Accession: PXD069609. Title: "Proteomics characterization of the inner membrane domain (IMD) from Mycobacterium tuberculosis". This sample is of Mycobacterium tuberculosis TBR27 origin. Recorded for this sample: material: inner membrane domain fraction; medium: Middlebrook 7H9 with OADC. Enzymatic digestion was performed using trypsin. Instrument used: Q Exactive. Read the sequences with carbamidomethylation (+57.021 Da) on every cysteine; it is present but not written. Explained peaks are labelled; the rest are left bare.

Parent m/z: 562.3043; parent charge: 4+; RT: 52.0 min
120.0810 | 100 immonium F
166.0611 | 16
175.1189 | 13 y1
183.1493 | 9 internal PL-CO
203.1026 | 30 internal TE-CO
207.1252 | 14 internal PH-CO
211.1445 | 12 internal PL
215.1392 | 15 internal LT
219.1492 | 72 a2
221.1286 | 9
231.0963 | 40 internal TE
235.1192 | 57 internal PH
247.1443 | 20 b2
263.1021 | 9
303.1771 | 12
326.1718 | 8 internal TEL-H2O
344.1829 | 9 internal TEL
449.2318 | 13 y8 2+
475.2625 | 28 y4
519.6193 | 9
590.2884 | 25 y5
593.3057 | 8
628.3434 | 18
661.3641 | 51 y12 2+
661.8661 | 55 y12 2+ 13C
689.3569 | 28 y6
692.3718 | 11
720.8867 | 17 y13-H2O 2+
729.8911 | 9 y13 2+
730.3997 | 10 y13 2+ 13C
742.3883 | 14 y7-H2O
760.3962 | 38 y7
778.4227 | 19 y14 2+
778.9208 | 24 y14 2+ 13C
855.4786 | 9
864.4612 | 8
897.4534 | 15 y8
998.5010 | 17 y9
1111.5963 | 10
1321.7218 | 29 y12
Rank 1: VFTELTPHPLLTHAVDQTAR
Estimated probability: 99%
Modifications: none; Chemical formula: C101H160N28O30; Calculated monoisotopic mass: 2245.1855 Da; Precursor mass error: +1.1 ppm; Matched intensity: 87%; Bonds covered: 11 of 19; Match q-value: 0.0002; Order taken from the database: V1-F2, T3-T6, P9-L11, Q17-A19